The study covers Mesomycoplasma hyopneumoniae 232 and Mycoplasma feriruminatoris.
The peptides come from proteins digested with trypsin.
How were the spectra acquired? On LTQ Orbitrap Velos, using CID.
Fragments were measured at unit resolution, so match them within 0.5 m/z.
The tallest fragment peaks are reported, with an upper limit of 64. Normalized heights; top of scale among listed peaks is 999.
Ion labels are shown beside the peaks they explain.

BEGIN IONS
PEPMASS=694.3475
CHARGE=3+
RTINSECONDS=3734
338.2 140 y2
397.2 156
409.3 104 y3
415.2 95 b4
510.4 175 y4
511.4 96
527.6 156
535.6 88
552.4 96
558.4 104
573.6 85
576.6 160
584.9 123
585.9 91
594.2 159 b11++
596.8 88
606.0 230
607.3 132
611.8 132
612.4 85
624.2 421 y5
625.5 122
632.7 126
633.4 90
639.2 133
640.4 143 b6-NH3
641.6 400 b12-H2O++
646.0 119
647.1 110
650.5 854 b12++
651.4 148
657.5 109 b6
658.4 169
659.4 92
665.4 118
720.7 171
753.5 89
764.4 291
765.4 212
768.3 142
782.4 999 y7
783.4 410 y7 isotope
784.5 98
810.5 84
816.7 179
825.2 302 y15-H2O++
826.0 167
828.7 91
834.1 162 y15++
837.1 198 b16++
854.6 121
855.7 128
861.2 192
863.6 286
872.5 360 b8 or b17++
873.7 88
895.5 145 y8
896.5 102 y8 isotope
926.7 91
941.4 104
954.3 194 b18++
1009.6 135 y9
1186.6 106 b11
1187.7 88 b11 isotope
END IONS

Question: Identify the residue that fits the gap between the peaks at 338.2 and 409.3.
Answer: Gap of 71.1 observed, consistent with residue mass 71.0 for alanine (A).

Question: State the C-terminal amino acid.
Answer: Arginine, written R.

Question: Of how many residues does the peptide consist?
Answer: Length: 19 residues.

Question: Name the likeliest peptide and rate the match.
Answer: ETLANQNTSLNLSANTAYR
Certainty: 0.99
Could also be: n/a

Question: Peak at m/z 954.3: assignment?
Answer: For m/z 954.3, the assignment is b18++: the first 18 residues (ETLANQNTSLNLSANTAY), charge 2+.

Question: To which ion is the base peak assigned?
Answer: The peak at m/z 782.4 is y7: the last 7 residues (SANTAYR), charge 1+.

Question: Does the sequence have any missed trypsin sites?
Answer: Count: 0.

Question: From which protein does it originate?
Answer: DUF1410 domain-containing protein (mhp447, Q600K8, Mesomycoplasma hyopneumoniae), residues 2542 to 2560.